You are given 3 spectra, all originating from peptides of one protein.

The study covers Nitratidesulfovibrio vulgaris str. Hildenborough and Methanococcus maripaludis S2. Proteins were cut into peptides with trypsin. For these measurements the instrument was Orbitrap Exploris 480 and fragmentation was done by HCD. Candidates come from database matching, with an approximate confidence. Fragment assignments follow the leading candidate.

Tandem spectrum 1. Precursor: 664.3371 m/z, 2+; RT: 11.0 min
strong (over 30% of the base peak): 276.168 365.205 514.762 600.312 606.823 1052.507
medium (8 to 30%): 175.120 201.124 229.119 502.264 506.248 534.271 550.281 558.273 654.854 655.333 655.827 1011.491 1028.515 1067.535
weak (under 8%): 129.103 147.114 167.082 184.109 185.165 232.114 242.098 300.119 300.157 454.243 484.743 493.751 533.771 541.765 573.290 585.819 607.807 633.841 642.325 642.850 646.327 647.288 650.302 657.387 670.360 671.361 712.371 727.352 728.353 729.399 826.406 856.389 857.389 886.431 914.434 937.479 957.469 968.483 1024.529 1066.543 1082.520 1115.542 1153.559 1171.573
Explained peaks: y_1 175.120, y_2 276.168, y_4 502.264, y_6 729.399, y_6^2 365.205, y_9 1028.515, y_9^2 514.762, y_10^2 550.281, y_11^2 606.823, b_2 229.119, b_3 300.157, b_8 826.406, b_10 1052.507, b_11 1153.559, y_6-17 712.371, y_8-17 914.434, y_9-17 1011.491, y_9-17^2 506.248, y_10-17 1082.520, y_10-17^2 541.765, a_2 201.124, precursor-18^2 655.333, precursor-17^2 655.827, int(PSD) 300.119, int(ARPE) 454.243
Hits:
#1 DLAPSDARPETR - confident

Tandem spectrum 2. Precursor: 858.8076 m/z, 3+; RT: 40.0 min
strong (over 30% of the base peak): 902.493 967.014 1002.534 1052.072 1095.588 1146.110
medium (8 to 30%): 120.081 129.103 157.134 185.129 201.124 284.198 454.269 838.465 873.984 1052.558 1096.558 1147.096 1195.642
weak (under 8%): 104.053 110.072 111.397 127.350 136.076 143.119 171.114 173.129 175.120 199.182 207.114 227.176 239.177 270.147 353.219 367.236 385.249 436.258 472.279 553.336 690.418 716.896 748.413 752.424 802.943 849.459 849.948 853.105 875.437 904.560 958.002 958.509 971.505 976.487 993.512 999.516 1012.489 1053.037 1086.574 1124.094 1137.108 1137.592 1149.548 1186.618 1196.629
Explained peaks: y_1 175.120, y_6 690.418, y_8 904.560, y_12^2 716.896, y_13^2 752.424, y_14^2 802.943, y_15^2 838.465, y_16^2 873.984, y_17^2 902.493, y_18^2 967.014, y_19^2 1002.534, y_20^2 1052.072, y_21^2 1095.588, y_22^2 1146.110, y_23^2 1195.642, b_2 185.129, b_3 284.198, b_4 385.249, b_5 472.279, y_18-18^2 958.002, y_18-17^2 958.509, y_21-18^2 1086.574, y_22-18^2 1137.108, y_22-17^2 1137.592, b_4-18 367.236, b_5-18 454.269, b_6-18 553.336, a_2 157.134, int(VA-28) 143.119, int(VA) 171.114, int(VT-28) 173.129, int(VT) 201.124
Hits:
#1 ALVTSVAEGAATAGRWETLSTLTLR - confident

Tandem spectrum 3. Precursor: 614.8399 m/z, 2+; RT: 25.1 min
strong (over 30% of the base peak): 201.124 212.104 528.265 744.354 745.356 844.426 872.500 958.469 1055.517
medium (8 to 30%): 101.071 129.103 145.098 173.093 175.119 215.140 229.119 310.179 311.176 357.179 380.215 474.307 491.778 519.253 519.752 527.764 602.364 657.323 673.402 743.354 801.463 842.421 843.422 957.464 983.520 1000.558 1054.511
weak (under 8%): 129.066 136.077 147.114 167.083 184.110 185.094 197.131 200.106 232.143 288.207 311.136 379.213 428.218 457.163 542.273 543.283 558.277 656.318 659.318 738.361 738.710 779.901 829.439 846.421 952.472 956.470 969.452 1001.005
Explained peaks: y_1 175.119, y_2 288.207, y_4 474.307, y_5 602.364, y_6 673.402, y_7 801.463, y_8 872.500, y_9 1000.558, b_2 229.119, b_3 357.179, b_4 428.218, y_9-18^2 491.778, a_2 201.124, immonium Q 101.071
Hits:
#1 DIQAQAQSVLR - confident
Probably co-isolated: TAPNVSNYFGR/2 at m/z 613.30, with b_2 173.093, y_2 232.143, y_3 379.213, y_4 542.273, y_5 656.318, y_6 743.354, y_7 842.421, y_8 956.470

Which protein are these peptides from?
Endonuclease MutS2 (mutS2, Q72B48, Nitratidesulfovibrio vulgaris).

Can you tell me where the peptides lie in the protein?
ALVTSVAEGAATAGRWETLSTLTLR (103-127), DIQAQAQSVLR (572-582), DLAPSDARPETR (669-680).

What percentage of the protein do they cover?
The protein has 771 residues and they cover 48 of them (6%).